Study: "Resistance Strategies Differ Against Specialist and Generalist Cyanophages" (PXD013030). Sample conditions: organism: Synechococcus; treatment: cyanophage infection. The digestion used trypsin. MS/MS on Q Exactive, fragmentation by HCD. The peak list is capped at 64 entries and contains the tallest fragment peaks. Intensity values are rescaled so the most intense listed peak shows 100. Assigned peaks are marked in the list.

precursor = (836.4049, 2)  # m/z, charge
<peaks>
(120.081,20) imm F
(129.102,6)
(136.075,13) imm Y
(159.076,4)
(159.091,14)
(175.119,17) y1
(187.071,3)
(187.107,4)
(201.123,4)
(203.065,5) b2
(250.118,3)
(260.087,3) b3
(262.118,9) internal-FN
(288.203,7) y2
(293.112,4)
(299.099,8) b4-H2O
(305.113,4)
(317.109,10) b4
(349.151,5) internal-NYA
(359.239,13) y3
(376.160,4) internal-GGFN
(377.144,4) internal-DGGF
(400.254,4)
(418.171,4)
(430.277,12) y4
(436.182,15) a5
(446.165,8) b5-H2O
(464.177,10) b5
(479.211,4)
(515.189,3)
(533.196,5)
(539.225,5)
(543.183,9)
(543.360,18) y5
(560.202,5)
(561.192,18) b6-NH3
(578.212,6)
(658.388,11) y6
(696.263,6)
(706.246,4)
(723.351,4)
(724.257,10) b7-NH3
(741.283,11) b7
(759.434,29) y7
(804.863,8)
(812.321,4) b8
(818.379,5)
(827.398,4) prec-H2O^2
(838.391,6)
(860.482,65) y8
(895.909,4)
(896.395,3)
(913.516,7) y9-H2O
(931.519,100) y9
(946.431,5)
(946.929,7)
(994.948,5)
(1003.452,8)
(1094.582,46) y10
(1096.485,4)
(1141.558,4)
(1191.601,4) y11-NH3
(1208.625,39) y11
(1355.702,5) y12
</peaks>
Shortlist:
  SDGGFNYATTDLAAIR [0.99]
PTMs: none
Mass error: +3.1 ppm
Intensity explained: 77%
Bonds covered: 14 of 15
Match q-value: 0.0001